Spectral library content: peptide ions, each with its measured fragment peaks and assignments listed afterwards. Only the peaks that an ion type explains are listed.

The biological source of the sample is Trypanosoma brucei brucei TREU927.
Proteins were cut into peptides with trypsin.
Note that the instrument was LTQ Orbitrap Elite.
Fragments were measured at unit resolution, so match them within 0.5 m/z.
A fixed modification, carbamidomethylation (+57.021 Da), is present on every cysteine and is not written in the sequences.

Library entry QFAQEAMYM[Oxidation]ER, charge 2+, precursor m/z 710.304
258.13 4 b2-H2O+
276.14 3 b2+
304.23 3 y2+
329.18 5 b3-H2O+
330.10 6 b3-NH3+
347.24 7 b3+
451.19 12 y3+
457.25 3 b4-H2O+
458.25 6 b4-NH3+
586.30 3 b5-H2O+
587.32 13 b5-NH3+
588.38 3 b5-NH3+ iso1
604.39 2 b5+
614.27 32 y4+
615.37 5 y4+ iso1
657.36 3 b6-H2O+
658.31 18 b6-NH3+
659.25 2 b6-NH3+ iso1
675.43 3 b6+
701.29 100 precursor-H2O++
745.29 24 y5+
746.36 4 y5+ iso1
789.45 5 b7-NH3+
806.52 5 b7+
816.38 36 y6+
817.41 6 y6+ iso1
945.40 18 y7+
946.38 7 y7+ iso1
952.39 2 b8-NH3+
1073.53 8 y8+
1074.61 2 y8+ iso1
1144.55 9 y9+
1145.56 6 y9+ iso1
Probability correct: 99%

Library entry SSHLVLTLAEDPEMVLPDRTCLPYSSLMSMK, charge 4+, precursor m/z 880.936
522.55 31 y9++
524.40 12 b5+
609.41 10 y5+
637.51 7 b6+
738.48 8 b7+
783.48 7 y7+
785.99 47 y20+++
803.10 29 b15-H2O++
812.11 37 b15++
824.40 28 y21+++
859.57 26 b16-H2O++ or b23+++
868.82 19 b16++
893.66 100 y15++
922.72 10 b9+ or y24-H2O+++
950.13 90 y16++
999.75 50 y17++
1043.53 29 y9+
1044.51 7 y9+ iso1
1064.99 10 y18++
1103.17 8 b20++
1129.54 8 y19++
1166.59 31 b11+
1178.24 37 y20++
1183.17 8 b21++
1236.02 21 y21++
1239.90 24 b22++
Probability correct: 99%

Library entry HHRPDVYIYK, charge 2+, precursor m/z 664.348
258.19 7 b2-NH3+
275.21 20 b2+
292.13 13 y2-H2O+
310.18 42 y2+
423.31 8 y3+
431.27 7 b3+
453.36 39 b7++
509.95 100 b8++
586.38 11 y4+
591.53 85 b9++
596.03 65 y9++
643.31 63 b5+
644.43 20 b5+ iso1
655.14 31 precursor-H2O++
685.53 31 y5+
686.44 15 y5+ iso1
742.41 13 b6+
897.56 16 y7+
898.63 9 y7+ iso1
905.45 38 b7+
906.49 11 b7+ iso1
990.63 10 a8+
1018.60 71 b8+
1019.57 50 b8+ iso1
1053.70 13 y8+
1054.73 7 y8+ iso1
1181.76 17 b9+
Probability correct: 99%

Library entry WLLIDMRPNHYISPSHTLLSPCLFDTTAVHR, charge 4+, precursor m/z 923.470
583.36 19 y5+
659.00 49 y11++
684.43 25 y6+
763.57 26 b19+++
799.44 36 y7+
946.55 31 y8+
965.11 22 b24+++
1031.57 19 b17++
1056.21 33 y27+++
1059.50 21 y9+
1070.33 18 y19++
1088.28 37 b18++
1131.56 100 y29+++
1145.03 32 b19++
1188.44 39 b20++
1316.72 32 y11+ or b22++
1373.39 20 b23++ or y24-H2O++
1403.80 20 y12+
Probability correct: 99%

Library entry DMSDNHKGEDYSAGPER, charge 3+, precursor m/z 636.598
219.04 20 a2+
247.07 7 b2+
401.30 11 y3+
458.26 33 y4+
459.32 8 y4+ iso1
507.63 9 b9++
529.23 38 y5+
530.25 13 y5+ iso1
554.76 38 y15+++
565.40 45 b10++
595.81 5 y11-H2O++
598.33 51 y16+++ or y6-H2O+
604.64 8 y11++
616.34 37 y6+
617.27 11 y6+ iso1
673.63 7 y12++
690.49 6 b12++
716.98 6 b13-H2O++
726.03 13 b13++
730.61 16 y13++
779.46 30 y7+
780.49 11 y7+ iso1
788.14 20 y14++
831.63 100 y15++
867.53 11 b16++
894.50 7 y8+
1080.63 9 y10+
Probability correct: 99%